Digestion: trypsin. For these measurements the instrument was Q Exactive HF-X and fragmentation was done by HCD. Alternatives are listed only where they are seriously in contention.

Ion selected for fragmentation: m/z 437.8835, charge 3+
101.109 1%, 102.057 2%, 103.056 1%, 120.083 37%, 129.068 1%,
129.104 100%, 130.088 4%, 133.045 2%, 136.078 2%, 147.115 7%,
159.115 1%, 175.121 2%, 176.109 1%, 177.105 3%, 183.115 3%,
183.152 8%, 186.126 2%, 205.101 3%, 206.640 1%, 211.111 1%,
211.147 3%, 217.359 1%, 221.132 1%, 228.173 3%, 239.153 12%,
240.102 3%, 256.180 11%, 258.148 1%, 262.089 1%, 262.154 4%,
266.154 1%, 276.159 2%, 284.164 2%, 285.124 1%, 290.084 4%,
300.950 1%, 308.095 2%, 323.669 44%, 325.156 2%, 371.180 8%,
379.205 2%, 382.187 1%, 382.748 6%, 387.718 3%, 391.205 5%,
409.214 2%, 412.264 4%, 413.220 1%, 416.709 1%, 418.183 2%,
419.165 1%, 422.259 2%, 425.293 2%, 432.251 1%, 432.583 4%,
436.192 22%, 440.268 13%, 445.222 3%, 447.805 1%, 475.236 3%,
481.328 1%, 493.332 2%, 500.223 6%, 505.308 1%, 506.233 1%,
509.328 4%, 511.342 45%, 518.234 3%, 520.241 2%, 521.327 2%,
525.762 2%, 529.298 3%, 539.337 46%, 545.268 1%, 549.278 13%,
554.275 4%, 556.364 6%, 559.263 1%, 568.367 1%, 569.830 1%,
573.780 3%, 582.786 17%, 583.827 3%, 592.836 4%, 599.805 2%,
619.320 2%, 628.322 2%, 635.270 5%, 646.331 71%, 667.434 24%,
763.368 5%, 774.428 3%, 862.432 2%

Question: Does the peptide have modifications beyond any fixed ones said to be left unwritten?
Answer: Nope.

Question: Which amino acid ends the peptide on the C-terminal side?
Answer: R, that is, arginine.

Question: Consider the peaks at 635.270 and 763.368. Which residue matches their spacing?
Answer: A difference of 128.098 is observed; it matches lysine (K), residue mass 128.095.

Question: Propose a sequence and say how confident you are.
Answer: FGGTSVKDEESR
Match confidence: 0.99
Other possibilities: none

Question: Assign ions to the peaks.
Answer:
- 175.12: y1
- 262.15: y2
- 520.24: y4
- 635.27: y5
- 763.37: y6
- 382.19: y6++
- 862.43: y7
- 475.24: y8++
- 525.76: y9++
- 554.28: y10++
- 582.79: y11++
- 205.10: b2
- 549.28: b6
- 545.27: y10-H2O++
- 573.78: y11-H2O++
- 177.11: a2
- 101.11: imm K
- 102.06: imm E
- 120.08: imm F
Likely co-fragmented peptide: VRPSVKPIC(cam)EK (3+), giving y1 147.12, b2 256.18, y2 276.16, y3 436.19, b4 440.27, b5 539.34, y5 646.33, b6 667.43, y6 774.43